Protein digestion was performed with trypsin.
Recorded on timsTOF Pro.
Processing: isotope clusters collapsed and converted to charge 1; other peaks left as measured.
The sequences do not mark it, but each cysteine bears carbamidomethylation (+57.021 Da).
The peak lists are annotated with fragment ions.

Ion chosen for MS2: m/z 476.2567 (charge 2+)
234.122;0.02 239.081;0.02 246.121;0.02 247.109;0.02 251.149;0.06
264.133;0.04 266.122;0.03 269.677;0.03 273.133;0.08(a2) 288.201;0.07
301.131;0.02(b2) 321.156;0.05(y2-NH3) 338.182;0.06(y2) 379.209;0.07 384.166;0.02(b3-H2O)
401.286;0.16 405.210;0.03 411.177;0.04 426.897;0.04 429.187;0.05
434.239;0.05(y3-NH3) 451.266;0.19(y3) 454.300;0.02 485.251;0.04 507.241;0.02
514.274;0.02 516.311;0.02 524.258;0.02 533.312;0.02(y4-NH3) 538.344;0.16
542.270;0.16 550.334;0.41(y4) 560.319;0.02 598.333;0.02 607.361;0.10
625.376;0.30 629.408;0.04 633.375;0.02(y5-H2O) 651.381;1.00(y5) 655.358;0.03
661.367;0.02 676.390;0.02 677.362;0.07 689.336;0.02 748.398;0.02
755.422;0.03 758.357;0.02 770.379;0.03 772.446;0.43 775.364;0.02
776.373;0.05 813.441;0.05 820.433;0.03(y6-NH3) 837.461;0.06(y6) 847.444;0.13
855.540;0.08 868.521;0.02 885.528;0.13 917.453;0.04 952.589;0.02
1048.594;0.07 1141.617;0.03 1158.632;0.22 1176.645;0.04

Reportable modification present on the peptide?
No modification to report.

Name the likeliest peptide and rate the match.
- NWTVLYR [almost certain]

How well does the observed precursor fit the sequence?
By calculation the m/z is 476.2560, which means an error of +1.5 ppm.

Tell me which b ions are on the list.
b2.

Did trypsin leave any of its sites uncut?
Zero missed sites.